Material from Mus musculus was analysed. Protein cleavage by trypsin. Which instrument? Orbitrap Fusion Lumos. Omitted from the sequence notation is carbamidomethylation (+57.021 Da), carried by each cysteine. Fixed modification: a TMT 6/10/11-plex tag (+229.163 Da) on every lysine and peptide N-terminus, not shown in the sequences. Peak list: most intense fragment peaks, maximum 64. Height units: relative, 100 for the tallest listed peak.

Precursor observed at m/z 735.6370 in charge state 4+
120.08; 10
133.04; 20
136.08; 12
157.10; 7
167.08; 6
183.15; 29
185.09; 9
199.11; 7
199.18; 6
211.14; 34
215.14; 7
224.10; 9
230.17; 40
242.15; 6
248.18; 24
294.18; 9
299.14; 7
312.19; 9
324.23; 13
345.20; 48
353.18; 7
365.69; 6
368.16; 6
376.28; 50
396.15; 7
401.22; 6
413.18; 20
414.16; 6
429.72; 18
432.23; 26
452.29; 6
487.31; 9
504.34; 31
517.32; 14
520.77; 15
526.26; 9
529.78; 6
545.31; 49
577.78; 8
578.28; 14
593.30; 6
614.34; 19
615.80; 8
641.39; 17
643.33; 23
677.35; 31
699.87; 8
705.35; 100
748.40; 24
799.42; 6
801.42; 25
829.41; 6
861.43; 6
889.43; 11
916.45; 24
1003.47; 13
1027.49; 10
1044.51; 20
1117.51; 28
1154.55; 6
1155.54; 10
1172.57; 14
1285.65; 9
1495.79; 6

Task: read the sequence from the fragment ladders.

The precursor, m/z 735.6370 with charge state 4+, has neutral mass 2938.519 Da.

y series, C-terminal residue first, counted from water plus a proton (19.018):
y1 376.28: +357.26 = K(+229.16)
y2 504.34: +128.06 = Q
y3 641.39: +137.05 = H
y4 801.42: +160.03 = C(+57.02)
y5 916.45: +115.03 = D
y6 1044.51: +128.06 = Q
y7 1172.57: +128.06 = Q
y8 1285.65: +113.08 = L/I
y10 1495.79: +210.14 = tentatively L/I + P, order unknown
MH+ - last y ion: 1443.74 = residues not identified by this step

Beginning at a proton (1.007), read the b ions from the N-terminus:
b1 345.20: +344.19 = a mass that would fit D, after taking off the terminal +229.16
b2 432.23: +87.03 = S
b3 545.31: +113.08 = L/I
b4 705.35: +160.04 = C(+57.02)
b6 889.43: +184.08 = tentatively P + S, order unknown
b 1003.47: +114.04 = a mass that would fit N, or G + G
b 1117.51: +114.04 = N

From b 1117.51, y 1495.79 and the neutral mass: 327.23 = residues not identified by this step

Reading, N- to C-terminus: [344.19 Da]SLC[184.08 Da][114.04 Da]N[327.23 Da][210.14 Da]LQQDCHQK (unresolved stretches are given as masses). L stands for leucine or isoleucine, which have the same mass.

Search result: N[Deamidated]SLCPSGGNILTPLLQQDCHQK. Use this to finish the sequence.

[TMT6plex]-N[Deamidated] weighs 344.190, for the gap of 344.19.
PS weighs 184.085, for the gap of 184.08.
GG weighs 114.043, for the gap of 114.04.
ILT weighs 327.216, for the gap of 327.23.
PL weighs 210.137, for the gap of 210.14.
The whole peptide comes to 2938.505 Da, against 2938.519 measured.

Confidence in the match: 99%
Assigned peaks:
133.04  immonium C(cam)
157.10  internal PS-CO
167.08  internal PS-H2O
183.15  internal PL-CO
185.09  internal PS
199.11  internal TP
211.14  internal PL
215.14  internal LT
230.17  intact tag
242.15  internal LQ
294.18  internal LTP-H2O
299.14  internal PSGG
312.19  internal LTP
324.23  internal PLL
345.20  b(1)
376.28  y(1)
401.22  y(4)++
413.18  internal PSGGN
432.23  b(2)
452.29  internal PLLQ
487.31  y(2)-NH3
504.34  y(2)
517.32  a(3)
526.26  internal PSGGNI
545.31  b(3)
577.78  y(7)-H2O++
578.28  y(7)-NH3++
641.39  y(3)
643.33  y(8)++
677.35  a(4)
699.87  y(9)++
705.35  b(4)
748.40  y(10)++
801.42  y(4)
861.43  a(6)
889.43  b(6)
916.45  y(5)
1003.47  b(8)
1027.49  y(6)-NH3
1044.51  y(6)
1117.51  b(9)
1154.55  y(7)-H2O
1155.54  y(7)-NH3
1172.57  y(7)
1285.65  y(8)
1495.79  y(10)